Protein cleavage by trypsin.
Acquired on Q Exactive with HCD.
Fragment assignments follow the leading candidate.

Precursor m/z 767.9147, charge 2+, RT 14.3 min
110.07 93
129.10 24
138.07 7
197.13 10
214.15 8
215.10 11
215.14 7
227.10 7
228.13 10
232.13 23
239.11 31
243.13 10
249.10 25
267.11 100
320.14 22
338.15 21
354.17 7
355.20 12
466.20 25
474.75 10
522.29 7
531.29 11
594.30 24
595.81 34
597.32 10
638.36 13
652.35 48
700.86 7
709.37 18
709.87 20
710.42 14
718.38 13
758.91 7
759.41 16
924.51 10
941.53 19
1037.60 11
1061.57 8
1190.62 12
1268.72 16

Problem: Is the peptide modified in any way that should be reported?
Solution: The answer is no.

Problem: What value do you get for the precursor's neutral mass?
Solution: 1533.815 Da; that is (m/z − 1.00728) times 2.

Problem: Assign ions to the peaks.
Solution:
110.07 immonium H
215.10 y(2)-17
215.14 internal-LE-28
227.10 internal-PE
228.13 internal-IN
232.13 y(2)
239.11 a(2)
243.13 internal-LE
249.10 b(2)-18
267.11 b(2)
320.14 b(3)-18
338.15 b(3)
355.20 internal-KPE
466.20 b(4)
474.75 b(8)^2
522.29 b(9)-18^2
531.29 b(9)^2
594.30 b(5)
595.81 b(10)^2
597.32 internal-PEKLE
652.35 b(11)^2
700.86 b(12)-17^2
709.37 b(12)^2
709.87 b(12)^2 isotope
758.91 parent-18^2
759.41 parent-17^2
924.51 y(8)-17
941.53 y(8)
1061.57 b(9)
1190.62 b(10)
1268.72 y(11)

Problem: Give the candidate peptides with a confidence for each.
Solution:
- HEAQKPEKLEINV: 99%